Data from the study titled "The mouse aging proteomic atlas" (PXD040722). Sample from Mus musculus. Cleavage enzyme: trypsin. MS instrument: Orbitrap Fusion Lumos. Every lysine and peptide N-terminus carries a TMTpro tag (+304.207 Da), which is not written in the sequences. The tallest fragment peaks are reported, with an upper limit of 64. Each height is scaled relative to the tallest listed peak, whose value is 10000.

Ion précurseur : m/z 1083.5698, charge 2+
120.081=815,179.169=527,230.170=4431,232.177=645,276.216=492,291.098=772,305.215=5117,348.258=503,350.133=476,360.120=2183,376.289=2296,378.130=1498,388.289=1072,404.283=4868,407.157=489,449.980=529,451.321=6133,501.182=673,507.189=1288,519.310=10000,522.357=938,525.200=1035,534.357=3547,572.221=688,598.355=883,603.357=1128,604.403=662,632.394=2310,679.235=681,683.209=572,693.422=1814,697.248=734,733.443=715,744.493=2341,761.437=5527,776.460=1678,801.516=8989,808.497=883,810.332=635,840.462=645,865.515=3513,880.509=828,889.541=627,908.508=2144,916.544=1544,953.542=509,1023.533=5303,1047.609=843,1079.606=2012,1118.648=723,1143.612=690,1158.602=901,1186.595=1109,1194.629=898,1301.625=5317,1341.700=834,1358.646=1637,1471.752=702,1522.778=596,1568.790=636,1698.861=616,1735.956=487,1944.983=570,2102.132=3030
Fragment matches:
- 451.321: y1
- 598.355: y2
- 808.497: y4
- 865.515: y5
- 1143.612: y7
- 404.283: b1
- 519.310: b2
- 632.394: b3
- 761.437: b4
- 908.508: b5
- 1023.533: b6
- 1186.595: b7
- 1301.625: b8
- 1358.646: b9
- 1568.790: b11
- 534.357: y2-CH4SO
- 744.493: y4-CH4SO
- 801.516: y5-CH4SO
- 916.544: y6-CH4SO
- 1079.606: y7-CH4SO
- 1194.629: y8-CH4SO
- 1341.700: y9-CH4SO
- 1698.861: y12-CH4SO
- 376.289: a1
- 604.403: a3
- 733.443: a4
- 880.509: a5
- 1158.602: a7
- 120.081: imm F
- 305.215: cleaved tag
Possible identities:
* VDIEFDYDGPLM[Oxidation]K [99%]
Molecular formula: C86[13C]14H154N16[15N]4O30S
Monoisotopic mass: 2165.1212 Da
Precursor mass error: +1.8 ppm
Intensity explained: 71%
Backbone bonds with an ion: 11 of 12
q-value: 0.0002
Protein: 4-aminobutyrate aminotransferase, mitochondrial (Abat, P61922)
Organism: Mus musculus
Stretches of unproven order: P10-L11